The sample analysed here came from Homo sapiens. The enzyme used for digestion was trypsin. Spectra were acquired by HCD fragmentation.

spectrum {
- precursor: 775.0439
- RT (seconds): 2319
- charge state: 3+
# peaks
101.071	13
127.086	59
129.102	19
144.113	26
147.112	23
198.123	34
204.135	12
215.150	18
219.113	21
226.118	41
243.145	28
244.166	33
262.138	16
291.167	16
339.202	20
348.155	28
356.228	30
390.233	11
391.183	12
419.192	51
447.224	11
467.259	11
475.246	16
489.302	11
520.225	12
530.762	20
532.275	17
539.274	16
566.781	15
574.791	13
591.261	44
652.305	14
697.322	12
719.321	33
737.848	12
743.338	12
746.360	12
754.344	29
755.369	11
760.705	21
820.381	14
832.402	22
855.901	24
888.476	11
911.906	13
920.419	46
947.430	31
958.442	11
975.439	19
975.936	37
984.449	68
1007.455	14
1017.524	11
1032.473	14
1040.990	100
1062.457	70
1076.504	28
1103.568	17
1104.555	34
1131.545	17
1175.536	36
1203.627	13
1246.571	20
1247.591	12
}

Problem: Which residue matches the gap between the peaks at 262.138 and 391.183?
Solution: The separation is 129.045, consistent with glutamate (E) at residue mass 129.043.

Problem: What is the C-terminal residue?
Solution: Lysine, K.

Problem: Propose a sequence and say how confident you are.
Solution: [+43.0058]-KALQEAHQQALDDLQAEEDK 99%

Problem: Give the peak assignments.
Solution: 101.07 (Q immonium), 129.10 (y1-18), 144.11 (a1), 147.11 (y1), 215.15 (a2), 226.12 (b2-17), 243.15 (b2), 262.14 (y2), 339.20 (b3-17), 356.23 (b3), 391.18 (y3), 467.26 (b4-17), 475.25 (b8^2), 520.23 (y4), 530.76 (b9-17^2), 539.27 (b9^2), 574.79 (b10^2), 591.26 (y5), 719.32 (y6), 737.85 (b13-17^2), 743.34 (y13-17^2), 746.36 (b13^2), 820.38 (y14^2), 832.40 (y7), 855.90 (y15^2), 911.91 (y16-17^2), 920.42 (y16^2), 947.43 (y8), 975.44 (y17-18^2), 975.94 (y17-17^2), 984.45 (y17^2), 1032.47 (y18-17^2), 1040.99 (y18^2), 1062.46 (y9), 1076.50 (y19^2), 1131.55 (b10-17), 1175.54 (y10), 1246.57 (y11)

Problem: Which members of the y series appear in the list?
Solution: y1, y2, y3, y4, y5, y6, y7, y8, y9, y10, y11, y14, y15, y16, y17, y18 and y19.

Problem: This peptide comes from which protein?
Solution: Myosin-3 (MYH3, P11055), residues 998 to 1017 (other genes whose proteins hold it: 1).